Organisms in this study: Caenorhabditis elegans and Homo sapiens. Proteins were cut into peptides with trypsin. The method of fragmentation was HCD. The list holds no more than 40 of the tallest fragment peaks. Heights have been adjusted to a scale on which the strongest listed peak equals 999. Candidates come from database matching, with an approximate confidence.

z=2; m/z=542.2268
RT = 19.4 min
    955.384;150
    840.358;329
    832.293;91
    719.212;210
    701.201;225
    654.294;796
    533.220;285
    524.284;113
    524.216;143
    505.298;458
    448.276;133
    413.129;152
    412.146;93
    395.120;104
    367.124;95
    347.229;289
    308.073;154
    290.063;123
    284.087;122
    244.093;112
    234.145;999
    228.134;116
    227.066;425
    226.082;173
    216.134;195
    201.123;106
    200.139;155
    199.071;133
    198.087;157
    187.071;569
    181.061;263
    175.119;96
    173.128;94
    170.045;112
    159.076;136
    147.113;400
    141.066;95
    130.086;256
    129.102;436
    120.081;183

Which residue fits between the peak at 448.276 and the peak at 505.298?
The gap comes to 57.022. The residue that fits is glycine (G), residue mass 57.021.

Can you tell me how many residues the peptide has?
Number of residues: 10.

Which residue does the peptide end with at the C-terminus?
K (lysine).

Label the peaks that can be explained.
147.113 [y(1)], 234.145 [y(2)], 347.229 [y(3)], 448.276 [y(4)], 505.298 [y(5)], 654.294 [y(6)], 840.358 [y(8)], 955.384 [y(9)], 244.093 [b(2)], 129.102 [y(1)-18], 130.086 [y(1)-17], 216.134 [y(2)-18], 226.082 [b(2)-18], 227.066 [b(2)-17], 284.087 [b(3)-17], 412.146 [b(4)-18], 413.129 [b(4)-17], 719.212 [b(7)-18], 832.293 [b(8)-18], 533.220 [p-18^2], 141.066 [internal GT-18], 159.076 [internal GT], 173.128 [internal LS-28], 187.071 [internal GE], 201.123 [internal LS], 290.063 [internal C(mmts)GT-18], 308.073 [internal C(mmts)GT]

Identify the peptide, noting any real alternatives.
QDGEC(mmts)GTLSK
Certainty: secure

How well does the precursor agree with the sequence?
The calculated m/z comes out at 542.2259, for an error of +1.7 ppm.